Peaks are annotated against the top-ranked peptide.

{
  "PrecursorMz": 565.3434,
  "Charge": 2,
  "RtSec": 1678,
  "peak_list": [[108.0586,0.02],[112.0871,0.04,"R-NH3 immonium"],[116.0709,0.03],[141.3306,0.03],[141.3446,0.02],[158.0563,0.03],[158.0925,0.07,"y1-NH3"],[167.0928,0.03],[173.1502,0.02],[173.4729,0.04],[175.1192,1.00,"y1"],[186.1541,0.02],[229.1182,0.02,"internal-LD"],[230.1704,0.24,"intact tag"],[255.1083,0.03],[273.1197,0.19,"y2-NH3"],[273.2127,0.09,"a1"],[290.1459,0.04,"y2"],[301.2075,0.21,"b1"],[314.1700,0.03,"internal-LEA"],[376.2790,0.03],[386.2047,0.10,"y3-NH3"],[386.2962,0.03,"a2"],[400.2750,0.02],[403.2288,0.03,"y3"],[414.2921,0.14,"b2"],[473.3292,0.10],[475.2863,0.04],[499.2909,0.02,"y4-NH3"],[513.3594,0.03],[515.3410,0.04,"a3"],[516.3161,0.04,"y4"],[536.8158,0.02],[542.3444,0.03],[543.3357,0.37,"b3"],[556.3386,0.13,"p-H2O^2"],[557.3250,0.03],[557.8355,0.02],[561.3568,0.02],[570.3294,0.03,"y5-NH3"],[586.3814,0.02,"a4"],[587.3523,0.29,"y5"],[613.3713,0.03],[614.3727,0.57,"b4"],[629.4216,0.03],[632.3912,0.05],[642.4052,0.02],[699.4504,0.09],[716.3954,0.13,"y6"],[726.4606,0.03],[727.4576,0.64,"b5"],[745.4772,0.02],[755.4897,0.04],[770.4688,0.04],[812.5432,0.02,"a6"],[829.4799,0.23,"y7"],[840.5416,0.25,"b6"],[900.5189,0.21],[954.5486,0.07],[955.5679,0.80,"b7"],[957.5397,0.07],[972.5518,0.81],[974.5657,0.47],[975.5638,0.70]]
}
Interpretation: [+229.1629]-ALEALLDR
Probability: 0.99
Other candidates: none found
Error: +1.5 ppm; Measured neutral mass: 1128.672 Da

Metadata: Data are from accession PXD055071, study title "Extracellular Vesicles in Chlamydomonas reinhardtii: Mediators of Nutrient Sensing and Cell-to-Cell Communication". The sample under study is from Chlamydomonas reinhardtii. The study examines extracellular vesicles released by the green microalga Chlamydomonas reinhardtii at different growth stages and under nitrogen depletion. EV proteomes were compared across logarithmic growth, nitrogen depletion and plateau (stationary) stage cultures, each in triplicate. Conditions of this sample: material: extracellular vesicles from culture medium. Digestion protease: trypsin. Which instrument and fragmentation? Orbitrap Fusion and HCD.